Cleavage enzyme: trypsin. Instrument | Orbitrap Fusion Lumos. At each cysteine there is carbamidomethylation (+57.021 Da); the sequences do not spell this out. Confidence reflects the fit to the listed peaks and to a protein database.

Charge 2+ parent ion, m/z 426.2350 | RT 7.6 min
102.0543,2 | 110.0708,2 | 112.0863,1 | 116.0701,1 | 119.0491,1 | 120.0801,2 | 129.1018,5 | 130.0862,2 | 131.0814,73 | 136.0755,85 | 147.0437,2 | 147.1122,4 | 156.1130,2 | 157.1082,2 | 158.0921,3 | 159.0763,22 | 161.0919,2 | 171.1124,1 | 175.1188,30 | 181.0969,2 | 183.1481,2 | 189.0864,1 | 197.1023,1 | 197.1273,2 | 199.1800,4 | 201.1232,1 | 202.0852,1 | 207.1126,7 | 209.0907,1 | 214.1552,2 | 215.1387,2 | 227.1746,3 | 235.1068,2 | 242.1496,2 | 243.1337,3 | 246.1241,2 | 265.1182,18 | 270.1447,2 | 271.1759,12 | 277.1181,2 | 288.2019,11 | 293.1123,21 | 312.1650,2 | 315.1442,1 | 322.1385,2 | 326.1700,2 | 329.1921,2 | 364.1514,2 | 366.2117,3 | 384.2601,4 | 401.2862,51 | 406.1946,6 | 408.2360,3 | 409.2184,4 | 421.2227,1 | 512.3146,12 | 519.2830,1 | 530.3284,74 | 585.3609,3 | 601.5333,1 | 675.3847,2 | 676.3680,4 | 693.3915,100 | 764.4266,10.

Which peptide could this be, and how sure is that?
SAYEIIR
Conf.: 0.99

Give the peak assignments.
- 175.1188: y1
- 288.2019: y2
- 401.2862: y3
- 530.3284: y4
- 693.3915: y5
- 764.4266: y6
- 159.0763: b2
- 322.1385: b3
- 157.1082: y1-H2O
- 158.0921: y1-NH3
- 271.1759: y2-NH3
- 384.2601: y3-NH3
- 512.3146: y4-H2O
- 675.3847: y5-H2O
- 676.3680: y5-NH3
- 131.0814: a2
- 199.1800: internal-II-CO
- 207.1126: internal-AY-CO
- 215.1387: internal-EI-CO
- 227.1746: internal-II
- 235.1068: internal-AY
- 243.1337: internal-EI
- 265.1182: internal-YE-CO
- 293.1123: internal-YE
- 364.1514: internal-AYE
- 406.1946: internal-YEI
- 519.2830: internal-YEII
- 102.0543: immonium E
- 112.0863: immonium R-NH3
- 136.0755: immonium Y

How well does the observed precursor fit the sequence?
Referenced to the computed m/z of 426.2347, the error is +0.7 ppm.

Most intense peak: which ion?
At m/z 693.3915 the ion is y5, which denotes the last 5 residues (YEIIR), charge 1+.